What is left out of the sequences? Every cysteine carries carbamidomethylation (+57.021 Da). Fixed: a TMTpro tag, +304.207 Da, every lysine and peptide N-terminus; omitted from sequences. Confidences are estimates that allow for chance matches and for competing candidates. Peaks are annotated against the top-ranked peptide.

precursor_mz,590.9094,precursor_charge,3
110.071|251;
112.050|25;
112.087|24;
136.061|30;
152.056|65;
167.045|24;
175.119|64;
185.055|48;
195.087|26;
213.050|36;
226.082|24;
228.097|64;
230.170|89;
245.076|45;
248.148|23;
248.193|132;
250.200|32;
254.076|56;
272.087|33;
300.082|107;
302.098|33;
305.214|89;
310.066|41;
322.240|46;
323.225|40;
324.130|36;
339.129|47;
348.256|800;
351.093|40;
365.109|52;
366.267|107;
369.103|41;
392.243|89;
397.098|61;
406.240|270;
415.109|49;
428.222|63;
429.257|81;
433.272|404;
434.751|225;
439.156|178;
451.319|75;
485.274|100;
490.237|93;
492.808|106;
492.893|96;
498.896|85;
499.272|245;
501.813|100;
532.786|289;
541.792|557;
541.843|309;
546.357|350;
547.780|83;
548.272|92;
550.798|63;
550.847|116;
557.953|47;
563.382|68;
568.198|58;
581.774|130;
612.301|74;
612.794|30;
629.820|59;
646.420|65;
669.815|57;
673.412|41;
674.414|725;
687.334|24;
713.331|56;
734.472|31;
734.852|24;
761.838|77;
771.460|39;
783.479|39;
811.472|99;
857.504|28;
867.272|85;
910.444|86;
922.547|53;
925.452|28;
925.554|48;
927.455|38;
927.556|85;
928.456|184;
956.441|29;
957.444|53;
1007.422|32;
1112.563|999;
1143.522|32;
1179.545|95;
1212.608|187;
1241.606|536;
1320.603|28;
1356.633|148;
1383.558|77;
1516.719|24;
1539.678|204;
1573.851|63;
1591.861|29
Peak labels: 433.27 b_1; 546.36 b_2; 674.41 b_3; 811.47 b_4; 406.24 b_4(2+); 434.75 b_5(2+); 499.27 b_6(2+); 1112.56 b_7; 1241.61 b_8; 1356.63 b_9; 547.78 b_7-H2O(2+); 548.27 b_7-NH3(2+); 612.30 b_8-H2O(2+); 612.79 b_8-NH3(2+); 669.82 b_9-H2O(2+); 713.33 b_10-H3PO4(2+); 646.42 a_3; 783.48 a_4; 195.09 internal-HG; 245.08 internal-ED; 302.10 internal-GED; 324.13 internal-HGE; 439.16 internal-HGED; 110.07 Imm-H; 305.21 tag ion
Candidate peptides:
#1 QLQHGEDEDS(+79.97)DN (99%)
Molecular formula: C61[13C]7H105N18[15N]2O33P | Theoretical neutral mass: 1769.7066 Da | Precursor error: -0.1 ppm | Bonds covered: 9 of 11 | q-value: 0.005 | Source protein: Myb-binding protein 1A (Mybbp1a, Q7TPV4) | Taxon: Mus musculus | Neutral mass: 1769.706 Da | Specificity: one end was not made by the enzyme | Stretches of unproven order: S10-N12

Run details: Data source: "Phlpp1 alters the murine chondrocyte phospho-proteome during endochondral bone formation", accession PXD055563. Species of origin: Mus musculus. Experimental condition: material: chondrocytes; extract: phosphopeptide enriched (Fe-NTA); fraction: 04. The proteins had been digested by trypsin. For these measurements the instrument was Orbitrap Fusion Lumos.